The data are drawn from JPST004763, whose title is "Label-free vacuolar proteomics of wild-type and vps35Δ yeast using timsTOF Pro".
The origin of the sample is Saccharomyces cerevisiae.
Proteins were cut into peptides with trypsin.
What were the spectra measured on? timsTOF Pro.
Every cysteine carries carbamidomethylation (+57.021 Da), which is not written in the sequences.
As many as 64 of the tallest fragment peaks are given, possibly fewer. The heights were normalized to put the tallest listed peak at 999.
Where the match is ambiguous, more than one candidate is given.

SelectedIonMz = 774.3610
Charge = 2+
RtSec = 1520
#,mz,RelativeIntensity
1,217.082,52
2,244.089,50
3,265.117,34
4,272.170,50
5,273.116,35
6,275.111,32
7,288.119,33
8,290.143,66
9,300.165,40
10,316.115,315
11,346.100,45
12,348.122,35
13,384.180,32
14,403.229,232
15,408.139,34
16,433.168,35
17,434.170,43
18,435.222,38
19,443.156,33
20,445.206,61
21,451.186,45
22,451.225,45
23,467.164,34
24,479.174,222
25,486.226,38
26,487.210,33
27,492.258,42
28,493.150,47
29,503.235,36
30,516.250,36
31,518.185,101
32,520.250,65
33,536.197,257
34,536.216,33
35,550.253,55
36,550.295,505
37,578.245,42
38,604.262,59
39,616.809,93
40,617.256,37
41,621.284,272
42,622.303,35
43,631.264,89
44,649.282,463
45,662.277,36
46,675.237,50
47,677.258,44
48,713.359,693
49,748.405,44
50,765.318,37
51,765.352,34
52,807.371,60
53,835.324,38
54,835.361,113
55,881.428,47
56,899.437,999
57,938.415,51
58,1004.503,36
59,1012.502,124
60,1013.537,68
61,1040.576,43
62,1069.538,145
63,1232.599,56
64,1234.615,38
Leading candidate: ADEYGLWYFLDR 0.99
Monoisotopic mass: 1546.7092 Da
Intensity explained: 72%
Cleavages seen: 8 of 11
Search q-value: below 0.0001
Protein match: Very long-chain fatty acid transport protein (FAT1, P38225)
Protein positions: 512-523
Species: Saccharomyces cerevisiae
Fragment matches: y2-NH3 (273.116), a3 (288.119), y2 (290.143), b3 (316.115), y3 (403.229), internal-DEY (408.139), b4 (479.174), b5-H2O (518.185), internal-YGLW (520.250), b5 (536.197), y4 (550.295), y9^2 (616.809), a6 (621.284), b6-H2O (631.264), b6 (649.282), y5 (713.359), p-H2O^2 (765.352), b7 (835.361), y6-H2O (881.428), y6 (899.437), y8 (1069.538), y9 (1232.599)